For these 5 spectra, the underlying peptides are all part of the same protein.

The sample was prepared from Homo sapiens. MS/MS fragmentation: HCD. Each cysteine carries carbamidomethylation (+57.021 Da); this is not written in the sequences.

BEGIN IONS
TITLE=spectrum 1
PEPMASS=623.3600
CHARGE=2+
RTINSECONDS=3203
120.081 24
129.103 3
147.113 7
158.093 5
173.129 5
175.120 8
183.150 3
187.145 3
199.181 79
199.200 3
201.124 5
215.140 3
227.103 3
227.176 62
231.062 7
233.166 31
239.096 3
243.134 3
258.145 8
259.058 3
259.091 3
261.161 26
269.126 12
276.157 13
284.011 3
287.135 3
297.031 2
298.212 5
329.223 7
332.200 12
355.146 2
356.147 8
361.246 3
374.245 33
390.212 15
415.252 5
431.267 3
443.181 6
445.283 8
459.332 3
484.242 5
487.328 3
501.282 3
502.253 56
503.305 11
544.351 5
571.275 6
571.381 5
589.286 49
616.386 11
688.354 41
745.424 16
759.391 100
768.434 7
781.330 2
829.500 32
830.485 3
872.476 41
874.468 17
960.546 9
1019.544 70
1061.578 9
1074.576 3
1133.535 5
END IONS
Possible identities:
  LIFLAVSPEEK: 0.99
Interpreted peaks:
ion	m/z
immonium F	120.081
y(1)-H2O	129.103
y(1)	147.113
a(2)	199.181
internal PE	227.103
b(2)	227.176
internal IF-CO	233.166
y(2)-H2O	258.145
internal EE	259.091
internal IF	261.161
y(2)	276.157
internal FLA	332.200
internal PEE	356.147
b(3)	374.245
internal FLAV	431.267
internal SPEE	443.181
internal IFLA	445.283
a(4)	459.332
y(4)-H2O	484.242
b(4)	487.328
y(4)	502.253
y(5)-H2O	571.275
y(5)	589.286
y(6)	688.354
y(7)	759.391
y(8)	872.476
y(9)	1019.544

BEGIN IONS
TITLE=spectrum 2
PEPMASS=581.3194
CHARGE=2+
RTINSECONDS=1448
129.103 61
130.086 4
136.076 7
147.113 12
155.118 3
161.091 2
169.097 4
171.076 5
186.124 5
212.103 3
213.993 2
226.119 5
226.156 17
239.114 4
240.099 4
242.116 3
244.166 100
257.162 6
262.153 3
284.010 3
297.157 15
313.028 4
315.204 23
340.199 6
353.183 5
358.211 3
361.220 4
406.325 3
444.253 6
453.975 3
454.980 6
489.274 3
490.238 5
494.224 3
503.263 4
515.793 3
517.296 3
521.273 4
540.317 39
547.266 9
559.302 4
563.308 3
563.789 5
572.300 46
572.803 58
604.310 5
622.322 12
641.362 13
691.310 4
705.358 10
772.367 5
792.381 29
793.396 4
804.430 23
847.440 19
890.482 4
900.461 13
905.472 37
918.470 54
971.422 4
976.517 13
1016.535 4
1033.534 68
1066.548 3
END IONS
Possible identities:
  KGATYTPQAPK: 0.99
Interpreted peaks:
ion	m/z
y(1)-H2O	129.103
y(1)-NH3	130.086
immonium Y	136.076
y(1)	147.113
b(2)-NH3	169.097
b(2)	186.124
internal PQ	226.119
y(2)-H2O	226.156
y(2)	244.166
b(3)	257.162
y(5)-NH3++	262.153
internal PQA	297.157
y(3)	315.204
b(4)-H2O	340.199
b(4)	358.211
b(5)-H2O	503.263
b(5)	521.273
y(5)	540.317
precursor-NH3++	572.803
b(6)-H2O	604.310
b(6)	622.322
y(6)	641.362
y(7)	804.430
b(8)	847.440
a(9)	890.482
b(9)-H2O	900.461
y(8)	905.472
b(9)	918.470
y(9)	976.517
y(10)	1033.534

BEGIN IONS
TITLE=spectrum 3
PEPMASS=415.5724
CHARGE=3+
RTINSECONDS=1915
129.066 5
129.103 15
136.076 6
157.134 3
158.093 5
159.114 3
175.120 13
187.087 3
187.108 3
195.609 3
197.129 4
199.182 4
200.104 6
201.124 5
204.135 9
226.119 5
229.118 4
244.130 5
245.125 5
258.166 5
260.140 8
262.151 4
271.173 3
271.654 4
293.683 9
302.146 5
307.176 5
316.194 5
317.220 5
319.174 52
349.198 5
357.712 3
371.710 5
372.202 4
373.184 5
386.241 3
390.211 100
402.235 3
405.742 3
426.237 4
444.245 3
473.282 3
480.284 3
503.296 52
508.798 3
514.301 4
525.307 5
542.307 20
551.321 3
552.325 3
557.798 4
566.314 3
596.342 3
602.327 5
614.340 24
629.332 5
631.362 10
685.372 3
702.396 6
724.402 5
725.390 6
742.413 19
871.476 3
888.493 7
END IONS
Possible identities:
  LDKSVAQLAGSR: 0.99
Interpreted peaks:
ion	m/z
internal AG	129.066
y(1)-NH3	158.093
internal SV-CO	159.114
y(1)	175.120
internal SV	187.108
y(4)++	195.609
internal AQ	200.104
a(2)	201.124
b(2)	229.118
internal DK	244.130
y(2)-NH3	245.125
y(2)	262.151
y(3)-NH3	302.146
y(6)-H2O++	307.176
y(3)	319.174
b(7)++	371.710
y(4)-H2O	372.202
y(4)-NH3	373.184
internal KSVA	386.241
y(4)	390.211
b(4)-H2O	426.237
b(4)	444.245
y(5)	503.296
y(10)++	508.798
b(5)-H2O	525.307
y(11)-NH3++	557.798
y(11)++	566.314
b(6)-H2O	596.342
y(7)-NH3	685.372
y(7)	702.396
b(7)-H2O	724.402
b(7)-NH3	725.390
b(7)	742.413
y(9)	888.493

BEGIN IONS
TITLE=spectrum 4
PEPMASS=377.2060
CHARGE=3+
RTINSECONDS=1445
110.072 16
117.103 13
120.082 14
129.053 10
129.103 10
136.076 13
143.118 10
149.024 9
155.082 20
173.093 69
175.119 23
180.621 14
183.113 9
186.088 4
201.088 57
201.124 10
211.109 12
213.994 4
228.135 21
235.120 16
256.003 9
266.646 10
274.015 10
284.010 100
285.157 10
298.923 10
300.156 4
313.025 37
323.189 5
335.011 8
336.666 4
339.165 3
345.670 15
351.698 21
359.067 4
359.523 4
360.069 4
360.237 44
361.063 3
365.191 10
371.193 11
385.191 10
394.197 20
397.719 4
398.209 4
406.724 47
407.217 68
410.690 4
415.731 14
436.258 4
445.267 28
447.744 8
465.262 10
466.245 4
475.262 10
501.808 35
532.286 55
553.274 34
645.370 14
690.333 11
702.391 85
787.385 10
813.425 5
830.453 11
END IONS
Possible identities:
  AEVQGLGDGKR: 0.99
Interpreted peaks:
ion	m/z
a(2)	173.093
y(1)	175.119
y(3)++	180.621
internal QG	186.088
b(2)	201.088
internal VQ	228.135
y(5)++	266.646
internal VQG	285.157
b(3)	300.156
y(6)++	323.189
y(7)++	351.698
y(3)	360.237
y(8)-H2O++	406.724
y(8)-NH3++	407.217
y(8)++	415.731
y(9)++	465.262
y(4)	475.262
y(5)	532.286
y(6)	645.370
y(7)	702.391
y(8)-NH3	813.425
y(8)	830.453

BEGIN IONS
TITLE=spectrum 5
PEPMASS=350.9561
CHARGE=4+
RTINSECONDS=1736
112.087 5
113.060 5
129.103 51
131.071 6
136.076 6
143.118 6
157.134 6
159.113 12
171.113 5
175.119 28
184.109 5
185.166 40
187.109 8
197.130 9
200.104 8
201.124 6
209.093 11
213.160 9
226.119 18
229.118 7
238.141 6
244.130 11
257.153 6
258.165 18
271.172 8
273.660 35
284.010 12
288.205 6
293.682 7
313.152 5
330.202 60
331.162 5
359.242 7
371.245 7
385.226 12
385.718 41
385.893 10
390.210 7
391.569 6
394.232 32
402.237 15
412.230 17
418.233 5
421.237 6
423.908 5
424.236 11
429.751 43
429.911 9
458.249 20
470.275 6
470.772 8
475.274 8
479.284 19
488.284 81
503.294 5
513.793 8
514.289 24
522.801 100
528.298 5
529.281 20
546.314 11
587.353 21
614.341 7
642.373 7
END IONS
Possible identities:
  LDKSVAQLAGSRR: 0.99
Interpreted peaks:
ion	m/z
immonium R-NH3	112.087
internal VA-CO	143.118
internal SV-CO	159.113
internal VA	171.113
y(1)	175.119
internal SV	187.109
internal AQ	200.104
a(2)	201.124
b(2)	229.118
y(4)++	238.141
internal DK	244.130
y(5)++	273.660
internal DKS-H2O	313.152
y(6)++	330.202
internal DKS	331.162
y(7)-H2O++	385.226
y(7)-NH3++	385.718
y(11)+++	391.569
y(7)++	394.232
y(8)-NH3++	421.237
y(8)++	429.751
y(12)+++	429.911
y(4)-NH3	458.249
y(9)-H2O++	470.275
y(9)-NH3++	470.772
y(4)	475.274
y(9)++	479.284
y(10)-H2O++	513.793
y(10)-NH3++	514.289
y(10)++	522.801
y(5)-H2O	528.298
y(5)-NH3	529.281
y(5)	546.314
y(6)-NH3	642.373

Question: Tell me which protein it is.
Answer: Pleckstrin homology domain-containing family O member 1 (PLEKHO1, Q53GL0).

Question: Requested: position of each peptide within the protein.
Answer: LIFLAVSPEEK (110-120), LDKSVAQLAGSR (211-222), LDKSVAQLAGSRR (211-223), KGATYTPQAPK (249-259), AEVQGLGDGKR (324-334).

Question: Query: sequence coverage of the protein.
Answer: Residues covered: 46; residues in the protein: 409; coverage: 11%.